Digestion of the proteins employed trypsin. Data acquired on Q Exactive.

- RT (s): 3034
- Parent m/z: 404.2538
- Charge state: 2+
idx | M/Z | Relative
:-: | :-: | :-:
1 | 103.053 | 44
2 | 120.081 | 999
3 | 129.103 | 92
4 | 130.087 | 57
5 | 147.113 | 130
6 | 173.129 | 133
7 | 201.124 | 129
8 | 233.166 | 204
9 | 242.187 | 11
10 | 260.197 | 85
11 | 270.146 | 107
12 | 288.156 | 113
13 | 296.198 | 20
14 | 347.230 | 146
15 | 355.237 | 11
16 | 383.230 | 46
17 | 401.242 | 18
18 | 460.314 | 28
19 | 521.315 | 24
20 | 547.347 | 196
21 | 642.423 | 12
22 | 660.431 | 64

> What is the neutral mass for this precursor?
806.493 Da, the result of (m/z minus 1.00728) times 2.

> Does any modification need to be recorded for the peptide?
No modifications to list.

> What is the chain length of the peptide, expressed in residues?
7 amino acid residues.

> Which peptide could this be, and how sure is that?
FLSLSLK (99%)

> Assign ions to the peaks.
147.113 [y1], 260.197 [y2], 347.230 [y3], 460.314 [y4], 547.347 [y5], 660.431 [y6], 129.103 [y1-H2O], 130.087 [y1-NH3], 242.187 [y2-H2O], 642.423 [y6-H2O], 233.166 [a2], 173.129 [LS-CO internal], 201.124 [LS internal], 270.146 [SLS-H2O internal], 288.156 [SLS internal], 401.242 [LSLS internal], 120.081 [immonium F]

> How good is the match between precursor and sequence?
The error is +3.5 ppm, given a calculated m/z of 404.2524.

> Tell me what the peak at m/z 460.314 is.
mz=460.314; ion=y4; description=the last 4 residues (LSLK), charge 1+

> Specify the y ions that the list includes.
y1, y2, y3, y4, y5 and y6.